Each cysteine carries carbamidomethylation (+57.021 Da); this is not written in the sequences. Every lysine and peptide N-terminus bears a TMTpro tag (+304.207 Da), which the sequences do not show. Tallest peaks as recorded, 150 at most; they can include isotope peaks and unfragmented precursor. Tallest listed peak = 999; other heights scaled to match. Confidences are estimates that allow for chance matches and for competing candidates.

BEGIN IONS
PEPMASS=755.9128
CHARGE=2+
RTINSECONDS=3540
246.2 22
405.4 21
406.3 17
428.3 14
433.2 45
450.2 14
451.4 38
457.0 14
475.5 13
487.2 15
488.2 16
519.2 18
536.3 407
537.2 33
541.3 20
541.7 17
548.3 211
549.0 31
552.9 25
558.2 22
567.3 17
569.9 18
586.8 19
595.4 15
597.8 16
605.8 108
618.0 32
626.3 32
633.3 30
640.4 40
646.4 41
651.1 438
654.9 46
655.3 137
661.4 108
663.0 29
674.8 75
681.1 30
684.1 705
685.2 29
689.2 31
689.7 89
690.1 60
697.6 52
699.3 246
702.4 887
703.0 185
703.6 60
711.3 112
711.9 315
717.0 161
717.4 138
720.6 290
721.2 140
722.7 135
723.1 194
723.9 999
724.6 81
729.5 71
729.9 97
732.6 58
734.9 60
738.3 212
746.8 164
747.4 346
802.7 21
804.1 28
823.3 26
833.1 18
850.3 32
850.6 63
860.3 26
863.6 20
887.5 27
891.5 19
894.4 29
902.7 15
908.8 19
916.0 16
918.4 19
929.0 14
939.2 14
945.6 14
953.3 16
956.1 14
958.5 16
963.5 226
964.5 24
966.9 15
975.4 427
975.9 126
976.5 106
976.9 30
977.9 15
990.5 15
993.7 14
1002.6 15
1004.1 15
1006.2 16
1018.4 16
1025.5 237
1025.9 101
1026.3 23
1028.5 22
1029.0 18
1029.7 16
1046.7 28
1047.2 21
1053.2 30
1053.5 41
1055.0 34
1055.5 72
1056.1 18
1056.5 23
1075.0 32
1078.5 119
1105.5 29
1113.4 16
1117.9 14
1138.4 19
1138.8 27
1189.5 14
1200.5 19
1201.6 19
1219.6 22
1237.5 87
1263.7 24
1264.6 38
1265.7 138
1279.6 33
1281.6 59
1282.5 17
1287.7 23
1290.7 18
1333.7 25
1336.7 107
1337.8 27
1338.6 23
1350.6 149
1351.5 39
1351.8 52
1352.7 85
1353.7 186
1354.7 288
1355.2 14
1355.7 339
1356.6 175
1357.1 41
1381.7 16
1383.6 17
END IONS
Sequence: QDIAQDYVVR
Est. probability: 0.99
PTMs: only the fixed ones
Calculated mass: 1509.8112 Da
Explained intensity: 16%
Bond coverage: 6 of 9
Source protein: Inositol 2-dehydrogenase (iolG, A0A291QML2)
Residues: 267-276
Species: Streptomyces formicae
Residues whose order the peaks leave open: A4-D6, Y7-V8
Assigned peaks:
m/z 433.2: b1
m/z 536.3: y4
m/z 537.2: y4 M+1
m/z 548.3: b2
m/z 661.4: b3
m/z 746.8: p-H2O 2+
m/z 963.5: y8
m/z 964.5: y8 M+1
m/z 975.4: b6
m/z 1078.5: y9
m/z 1219.6: b8-H2O
m/z 1237.5: b8
m/z 1336.7: b9
m/z 1337.8: b9 M+1

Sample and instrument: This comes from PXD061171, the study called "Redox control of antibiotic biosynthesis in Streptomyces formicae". The biological source of the sample is Streptomyces formicae. The sample: material: whole-cell biomass; medium: SFM agar; time: 5 days growth. The protease here was trypsin. Mass spectrometer Orbitrap Eclipse, fragmentation CID. Fragment m/z values are accurate only to about 0.5.